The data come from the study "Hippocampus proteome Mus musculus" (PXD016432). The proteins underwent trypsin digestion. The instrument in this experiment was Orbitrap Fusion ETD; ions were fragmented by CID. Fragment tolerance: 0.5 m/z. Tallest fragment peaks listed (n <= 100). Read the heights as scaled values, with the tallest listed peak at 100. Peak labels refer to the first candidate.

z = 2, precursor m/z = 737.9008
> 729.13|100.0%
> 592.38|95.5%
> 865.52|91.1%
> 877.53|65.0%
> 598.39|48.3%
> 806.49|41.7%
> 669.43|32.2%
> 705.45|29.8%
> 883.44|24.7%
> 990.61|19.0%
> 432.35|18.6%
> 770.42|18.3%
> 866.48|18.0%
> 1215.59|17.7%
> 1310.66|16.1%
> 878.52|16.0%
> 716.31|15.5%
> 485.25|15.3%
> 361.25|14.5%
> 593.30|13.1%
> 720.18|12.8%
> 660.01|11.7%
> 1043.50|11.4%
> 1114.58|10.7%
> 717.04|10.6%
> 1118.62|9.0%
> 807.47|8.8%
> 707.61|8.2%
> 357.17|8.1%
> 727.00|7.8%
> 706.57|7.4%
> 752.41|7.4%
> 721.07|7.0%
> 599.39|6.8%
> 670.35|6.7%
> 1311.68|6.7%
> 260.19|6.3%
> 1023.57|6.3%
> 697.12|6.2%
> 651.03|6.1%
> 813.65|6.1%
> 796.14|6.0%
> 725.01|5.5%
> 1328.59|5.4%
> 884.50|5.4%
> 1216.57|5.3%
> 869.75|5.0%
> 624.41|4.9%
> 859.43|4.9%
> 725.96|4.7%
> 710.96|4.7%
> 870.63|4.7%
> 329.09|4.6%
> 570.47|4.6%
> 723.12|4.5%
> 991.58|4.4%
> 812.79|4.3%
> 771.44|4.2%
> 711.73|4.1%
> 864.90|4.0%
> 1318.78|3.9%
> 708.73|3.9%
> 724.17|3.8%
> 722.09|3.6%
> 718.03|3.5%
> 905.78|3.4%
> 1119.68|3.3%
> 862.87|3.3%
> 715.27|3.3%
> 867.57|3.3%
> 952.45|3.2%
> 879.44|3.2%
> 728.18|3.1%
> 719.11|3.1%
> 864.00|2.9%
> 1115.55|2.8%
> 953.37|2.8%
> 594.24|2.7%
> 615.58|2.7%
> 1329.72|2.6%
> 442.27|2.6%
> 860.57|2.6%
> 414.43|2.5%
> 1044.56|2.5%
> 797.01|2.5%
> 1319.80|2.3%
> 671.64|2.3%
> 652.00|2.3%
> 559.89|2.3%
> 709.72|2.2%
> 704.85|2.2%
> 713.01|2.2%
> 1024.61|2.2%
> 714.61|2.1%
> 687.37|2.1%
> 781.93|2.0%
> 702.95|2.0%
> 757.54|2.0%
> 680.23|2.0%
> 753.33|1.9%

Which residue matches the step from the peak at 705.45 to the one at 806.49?
The gap equals 101.04 and corresponds to threonine (T), which has a residue mass of 101.05.

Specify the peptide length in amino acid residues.
Number of residues: 13.

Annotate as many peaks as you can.
y2+ +LK = 260.19, y3+ +T = 361.25, y4+ +A = 432.35, y5+ +C[+57.0215] = 592.38, y6+ +L = 705.45, y7+ +T = 806.49, y8+ +A = 877.53, y9+ +I = 990.61, y10+ +Q = 1118.62, y10++ = 559.89, y11++ +E = 624.41, y12+ +A = 1318.78, y12++ = 660.01, b3+ +[+43.0058]-LAE = 357.17, b4+ +Q = 485.25, b5+ +I = 598.39, b6+ +A = 669.43, b7+ +T = 770.42, b8+ +L = 883.44, b9+ +C[+57.0215] = 1043.50, b10+ +A = 1114.58, b11+ +T = 1215.59, y6-H2O+ = 687.37, y8-H2O+ = 859.43, b7-H2O+ = 752.41, b8-H2O+ = 865.52, b12-H2O+ = 1310.66, a5+ = 570.47, p-H2O++ = 729.13, y5+ 13C = 593.30, b5+ 13C = 599.39, b6+ 13C = 670.35, y6+ 13C = 706.57, b7+ 13C = 771.44, y7+ 13C = 807.47, y8+ 13C = 878.52, b8+ 13C = 884.50, y9+ 13C = 991.58, b9+ 13C = 1044.56, b10+ 13C = 1115.55, y10+ 13C = 1119.68, b11+ 13C = 1216.57, y12+ 13C = 1319.80

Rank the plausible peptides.
[+43.0058]-LAEQIATLC[+57.0215]ATLK (probable)

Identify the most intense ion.
The signal at m/z 729.13 is annotated p-H2O++: the whole peptide after loss of water.

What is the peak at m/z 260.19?
The peak at m/z 260.19 belongs to y2+, i.e. the last 2 residues (LK), charge 1+.